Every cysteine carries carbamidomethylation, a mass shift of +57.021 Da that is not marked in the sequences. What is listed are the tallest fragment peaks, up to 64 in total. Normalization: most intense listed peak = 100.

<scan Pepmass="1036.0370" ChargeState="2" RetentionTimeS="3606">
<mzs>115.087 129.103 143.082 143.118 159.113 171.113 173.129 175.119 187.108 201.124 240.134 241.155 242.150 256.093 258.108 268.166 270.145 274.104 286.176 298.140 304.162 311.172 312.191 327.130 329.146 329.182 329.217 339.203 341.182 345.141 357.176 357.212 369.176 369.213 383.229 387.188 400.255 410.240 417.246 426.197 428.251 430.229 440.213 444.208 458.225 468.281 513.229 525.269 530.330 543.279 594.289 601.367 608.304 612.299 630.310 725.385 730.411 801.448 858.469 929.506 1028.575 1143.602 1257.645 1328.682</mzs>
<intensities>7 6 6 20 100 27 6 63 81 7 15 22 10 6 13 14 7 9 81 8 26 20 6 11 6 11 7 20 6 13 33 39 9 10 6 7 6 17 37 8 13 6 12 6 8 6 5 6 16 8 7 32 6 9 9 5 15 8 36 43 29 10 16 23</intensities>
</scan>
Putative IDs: {"SVVAADSLANDVAGAEALLER": 0.99}
Formula: C87H147N25O33
Precursor error: +0.1 ppm
Cleavages seen: 19 of 20
Stretches of unproven order: S1-V2
Fragment assignments:
internal AA-CO: 115.087
internal AA: 143.082
internal VA-CO: 143.118
a2: 159.113
internal VA: 171.113
internal SL-CO: 173.129
y1: 175.119
b2: 187.108
internal SL: 201.124
internal VAA: 242.150
internal ADS-H2O: 256.093
internal AAD: 258.108
b3-H2O: 268.166
internal ADS: 274.104
b3: 286.176
y2: 304.162
internal NDV: 329.146
a4: 329.217
b4-H2O: 339.203
internal AADS: 345.141
internal VAAD: 357.176
b4: 357.212
internal ADSL: 387.188
a5: 400.255
b5-H2O: 410.240
y3: 417.246
b5: 428.251
b6-H2O: 525.269
y4: 530.330
b6: 543.279
y5: 601.367
b7-H2O: 612.299
b7: 630.310
b8-H2O: 725.385
y6: 730.411
y7: 801.448
y8: 858.469
y9: 929.506
y10: 1028.575
y11: 1143.602
y12: 1257.645
y13: 1328.682

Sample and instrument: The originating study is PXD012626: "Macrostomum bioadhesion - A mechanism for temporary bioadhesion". Origin (species): Macrostomum lignano. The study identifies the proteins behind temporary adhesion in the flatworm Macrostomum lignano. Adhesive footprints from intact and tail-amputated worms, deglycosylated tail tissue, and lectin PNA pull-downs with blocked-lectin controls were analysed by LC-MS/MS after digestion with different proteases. Sample conditions: strain: DV1. The protease here was trypsin. The spectra come from Q Exactive, and fragmentation was by HCD.